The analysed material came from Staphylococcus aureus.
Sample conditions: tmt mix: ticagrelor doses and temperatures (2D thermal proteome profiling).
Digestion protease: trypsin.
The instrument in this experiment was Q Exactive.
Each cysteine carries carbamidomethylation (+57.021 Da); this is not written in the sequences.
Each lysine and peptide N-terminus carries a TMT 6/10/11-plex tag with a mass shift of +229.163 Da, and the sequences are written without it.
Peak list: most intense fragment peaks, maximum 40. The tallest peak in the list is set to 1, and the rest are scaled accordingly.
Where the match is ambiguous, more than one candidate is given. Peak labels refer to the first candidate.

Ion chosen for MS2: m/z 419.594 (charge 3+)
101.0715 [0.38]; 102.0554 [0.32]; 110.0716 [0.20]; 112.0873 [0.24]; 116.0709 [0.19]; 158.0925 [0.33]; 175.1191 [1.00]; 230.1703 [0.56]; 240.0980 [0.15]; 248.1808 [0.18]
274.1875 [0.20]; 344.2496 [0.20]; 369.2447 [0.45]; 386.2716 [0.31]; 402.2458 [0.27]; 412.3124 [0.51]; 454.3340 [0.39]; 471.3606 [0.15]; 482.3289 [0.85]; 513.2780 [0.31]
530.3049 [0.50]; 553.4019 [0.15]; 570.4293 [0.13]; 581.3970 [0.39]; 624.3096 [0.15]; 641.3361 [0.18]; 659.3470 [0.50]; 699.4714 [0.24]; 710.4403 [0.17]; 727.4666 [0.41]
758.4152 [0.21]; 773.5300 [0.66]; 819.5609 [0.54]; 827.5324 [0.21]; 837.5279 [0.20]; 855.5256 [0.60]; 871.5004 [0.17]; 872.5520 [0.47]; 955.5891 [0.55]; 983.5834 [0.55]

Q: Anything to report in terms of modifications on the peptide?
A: No, none to report.

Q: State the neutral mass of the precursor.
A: 1255.760 Da, calculated as (m/z − 1.00728) × 3.

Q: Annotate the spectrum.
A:
y1: 175.1191
b2-17: 482.3289
b5: 855.5256
whole tag: 230.1703
b6: 983.5834
a6: 955.5891
y5: 659.3470
y4: 530.3049
b4: 727.4666
b3-17: 581.3970
imm. Q: 101.0715
y1-17: 158.0925
imm. E: 102.0554
y4-17: 513.2780
b1: 386.2716
y3: 402.2458
a4: 699.4714
imm. R-17: 112.0873
y6: 758.4152
a5: 827.5324
y2: 274.1875
y5-18: 641.3361
b4-17: 710.4403
y7: 871.5004
a2: 471.3606
a3: 570.4293

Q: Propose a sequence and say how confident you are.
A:
1. RIVEQQVR (prob. 0.99)

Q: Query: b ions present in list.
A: b1, b4, b5 and b6.